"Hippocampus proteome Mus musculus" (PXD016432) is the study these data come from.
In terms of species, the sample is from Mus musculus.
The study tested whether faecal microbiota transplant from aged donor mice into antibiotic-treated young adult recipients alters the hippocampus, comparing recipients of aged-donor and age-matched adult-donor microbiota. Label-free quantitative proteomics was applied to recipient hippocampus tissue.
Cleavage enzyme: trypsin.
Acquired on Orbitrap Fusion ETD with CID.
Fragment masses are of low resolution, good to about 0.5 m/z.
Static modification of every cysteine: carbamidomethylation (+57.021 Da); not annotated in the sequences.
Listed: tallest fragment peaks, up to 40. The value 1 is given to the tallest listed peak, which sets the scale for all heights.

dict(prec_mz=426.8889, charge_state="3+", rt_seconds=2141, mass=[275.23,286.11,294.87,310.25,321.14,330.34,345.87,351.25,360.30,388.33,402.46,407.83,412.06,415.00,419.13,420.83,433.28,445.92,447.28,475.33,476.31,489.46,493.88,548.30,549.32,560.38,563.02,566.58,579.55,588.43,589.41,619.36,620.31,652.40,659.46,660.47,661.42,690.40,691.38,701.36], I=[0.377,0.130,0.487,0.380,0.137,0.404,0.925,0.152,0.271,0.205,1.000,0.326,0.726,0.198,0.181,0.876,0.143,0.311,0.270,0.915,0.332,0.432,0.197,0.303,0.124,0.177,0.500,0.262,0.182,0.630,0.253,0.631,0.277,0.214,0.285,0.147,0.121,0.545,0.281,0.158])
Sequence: FQHYLDSLQK
Probability correct: 45%
Competing matches: TSPTACIWSKK (15%)
Measured neutral mass: 1277.645 Da
Fragment annotation for the leading candidate:
- 275.23: y2
- 388.33: y3
- 475.33: y4
- 566.58: y9++ or b9++
- 476.31: y4 M+1